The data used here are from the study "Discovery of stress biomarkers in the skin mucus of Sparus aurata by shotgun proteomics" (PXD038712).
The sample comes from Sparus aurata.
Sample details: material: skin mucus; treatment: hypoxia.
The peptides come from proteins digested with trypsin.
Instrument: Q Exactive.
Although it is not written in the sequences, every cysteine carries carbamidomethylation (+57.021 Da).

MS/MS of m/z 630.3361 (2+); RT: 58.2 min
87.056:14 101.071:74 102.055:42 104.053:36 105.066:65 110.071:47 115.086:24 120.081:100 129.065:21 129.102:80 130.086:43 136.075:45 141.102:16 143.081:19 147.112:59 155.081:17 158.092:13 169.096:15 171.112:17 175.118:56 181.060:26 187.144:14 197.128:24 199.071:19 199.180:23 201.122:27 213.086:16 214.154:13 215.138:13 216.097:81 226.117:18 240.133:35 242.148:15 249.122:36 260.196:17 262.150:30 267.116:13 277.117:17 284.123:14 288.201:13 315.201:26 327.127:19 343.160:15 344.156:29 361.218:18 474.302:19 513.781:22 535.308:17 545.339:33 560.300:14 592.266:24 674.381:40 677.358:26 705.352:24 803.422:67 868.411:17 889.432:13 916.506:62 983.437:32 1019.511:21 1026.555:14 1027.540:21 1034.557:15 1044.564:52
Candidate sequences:
1. SQQLEEALVSR, very strong
Elemental formula: C52H90N16O20
Calculated mass: 1258.6517 Da
Precursor mass error: +4.7 ppm
Intensity explained: 37%
Species: Sparus aurata
Precursor neutral mass: 1258.658 Da
Fragment matches: 175.12 (y1+); 262.15 (y2+); 361.22 (y3+); 474.30 (y4+); 545.34 (y5+); 674.38 (y6+); 803.42 (y7+); 916.51 (y8+); 1044.56 (y9+); 216.10 (b2+); 344.16 (b3+); 158.09 (y1-NH3+); 1026.56 (y9-H2O+); 1027.54 (y9-NH3+); 513.78 (y9-H2O++); 199.07 (b2-NH3+); 327.13 (b3-NH3+); 101.07 (Imm-Q); 102.06 (Imm-E)